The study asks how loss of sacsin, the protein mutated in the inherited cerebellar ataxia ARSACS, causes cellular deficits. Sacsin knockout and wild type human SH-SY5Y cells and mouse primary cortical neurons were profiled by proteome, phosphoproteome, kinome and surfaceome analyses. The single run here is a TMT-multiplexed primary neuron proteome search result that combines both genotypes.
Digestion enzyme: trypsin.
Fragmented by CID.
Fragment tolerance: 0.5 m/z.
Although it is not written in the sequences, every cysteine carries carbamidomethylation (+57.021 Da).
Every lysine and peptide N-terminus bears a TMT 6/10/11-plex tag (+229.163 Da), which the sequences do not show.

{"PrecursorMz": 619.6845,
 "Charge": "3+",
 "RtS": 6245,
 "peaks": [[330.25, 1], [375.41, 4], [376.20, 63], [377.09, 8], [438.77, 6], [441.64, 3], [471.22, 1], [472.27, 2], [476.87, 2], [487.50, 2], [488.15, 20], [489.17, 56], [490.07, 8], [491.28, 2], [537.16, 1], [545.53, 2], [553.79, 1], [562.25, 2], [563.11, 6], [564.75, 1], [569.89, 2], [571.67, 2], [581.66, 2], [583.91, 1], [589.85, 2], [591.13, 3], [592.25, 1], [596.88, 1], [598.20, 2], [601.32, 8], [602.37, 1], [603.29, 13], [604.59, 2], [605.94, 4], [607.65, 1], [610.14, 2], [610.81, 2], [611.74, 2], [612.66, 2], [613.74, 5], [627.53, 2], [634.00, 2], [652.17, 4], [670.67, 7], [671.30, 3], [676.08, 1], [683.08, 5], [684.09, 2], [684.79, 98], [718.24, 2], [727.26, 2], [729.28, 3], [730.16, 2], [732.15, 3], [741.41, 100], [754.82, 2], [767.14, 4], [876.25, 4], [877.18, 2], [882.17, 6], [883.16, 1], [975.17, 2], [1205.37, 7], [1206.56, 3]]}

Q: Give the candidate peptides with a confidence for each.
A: TAVLDFVDDYLK
Estimated confidence: 99%

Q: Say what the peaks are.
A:
* 376.20 = y1
* 489.17 = y2
* 652.17 = y3
* 767.14 = y4
* 882.17 = y5
* 441.64 = y5^2
* 729.28 = b5
* 876.25 = b6
* 438.77 = b6^2
* 488.15 = b7^2
* 1205.37 = b9
* 603.29 = b9^2
* 684.79 = b10^2
* 741.41 = b11^2
* 732.15 = b11-H2O^2
* 377.09 = y1 M+1
* 490.07 = y2 M+1
* 877.18 = b6 M+1
* 883.16 = y5 M+1
* 1206.56 = b9 M+1

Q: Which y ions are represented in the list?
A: y1, y2, y3, y4 and y5.

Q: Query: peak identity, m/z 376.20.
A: The annotation at m/z 376.20 is y1, which stands for the last residue (K), charge 1+.

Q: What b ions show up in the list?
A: b5, b6, b7, b9, b10 and b11.

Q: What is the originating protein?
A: Syntaxin-18 (Stx18, Q8VDS8), residues 132 to 143.